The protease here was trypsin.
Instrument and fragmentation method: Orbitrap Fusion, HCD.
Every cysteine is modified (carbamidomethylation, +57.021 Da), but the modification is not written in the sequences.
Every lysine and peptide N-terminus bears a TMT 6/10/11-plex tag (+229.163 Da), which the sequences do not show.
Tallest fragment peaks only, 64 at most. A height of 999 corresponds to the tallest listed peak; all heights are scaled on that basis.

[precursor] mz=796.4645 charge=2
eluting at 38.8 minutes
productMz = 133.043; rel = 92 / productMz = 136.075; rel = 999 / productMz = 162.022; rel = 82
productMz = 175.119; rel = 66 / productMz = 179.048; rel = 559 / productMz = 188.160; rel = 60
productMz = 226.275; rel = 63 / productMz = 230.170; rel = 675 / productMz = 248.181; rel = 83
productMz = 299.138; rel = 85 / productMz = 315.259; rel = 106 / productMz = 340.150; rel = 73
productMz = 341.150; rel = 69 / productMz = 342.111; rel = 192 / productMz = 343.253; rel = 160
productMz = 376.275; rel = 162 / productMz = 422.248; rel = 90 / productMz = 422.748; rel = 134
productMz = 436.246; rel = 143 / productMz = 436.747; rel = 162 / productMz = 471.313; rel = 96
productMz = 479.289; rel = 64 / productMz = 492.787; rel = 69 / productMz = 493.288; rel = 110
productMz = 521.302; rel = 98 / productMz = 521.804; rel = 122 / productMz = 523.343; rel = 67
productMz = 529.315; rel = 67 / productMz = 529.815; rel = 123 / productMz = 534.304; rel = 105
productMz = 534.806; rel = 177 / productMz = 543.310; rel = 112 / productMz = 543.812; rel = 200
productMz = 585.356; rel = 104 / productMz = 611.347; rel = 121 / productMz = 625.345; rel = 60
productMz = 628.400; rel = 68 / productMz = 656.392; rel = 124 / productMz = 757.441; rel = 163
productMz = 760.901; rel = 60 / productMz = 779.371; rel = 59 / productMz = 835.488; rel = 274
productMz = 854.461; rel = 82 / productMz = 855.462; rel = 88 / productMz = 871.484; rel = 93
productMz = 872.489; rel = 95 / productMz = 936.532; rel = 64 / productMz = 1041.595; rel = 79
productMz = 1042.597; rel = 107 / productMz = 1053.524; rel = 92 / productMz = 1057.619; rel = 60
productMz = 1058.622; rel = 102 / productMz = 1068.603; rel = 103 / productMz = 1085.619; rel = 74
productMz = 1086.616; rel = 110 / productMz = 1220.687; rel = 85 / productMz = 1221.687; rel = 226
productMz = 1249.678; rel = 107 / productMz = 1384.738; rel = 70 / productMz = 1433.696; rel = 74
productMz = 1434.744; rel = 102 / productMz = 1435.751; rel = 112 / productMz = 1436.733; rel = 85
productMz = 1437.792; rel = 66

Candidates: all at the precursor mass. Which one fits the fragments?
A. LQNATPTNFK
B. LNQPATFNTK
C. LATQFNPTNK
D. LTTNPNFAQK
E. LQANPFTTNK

A, peptide LQNATPTNFK. Ion matches (b and y): 11 for A, 5 for B, 4 for C, 4 for D and 7 for E.

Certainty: confident
Fragment ions: 376.275 (y1) | 523.343 (y2) | 835.488 (y5) | 936.532 (y6) | 1249.678 (y9) | 625.345 (y9++) | 343.253 (b1) | 471.313 (b2) | 585.356 (b3) | 656.392 (b4) | 757.441 (b5) | 315.259 (a1) | 628.400 (a4) | 230.170 (intact tag)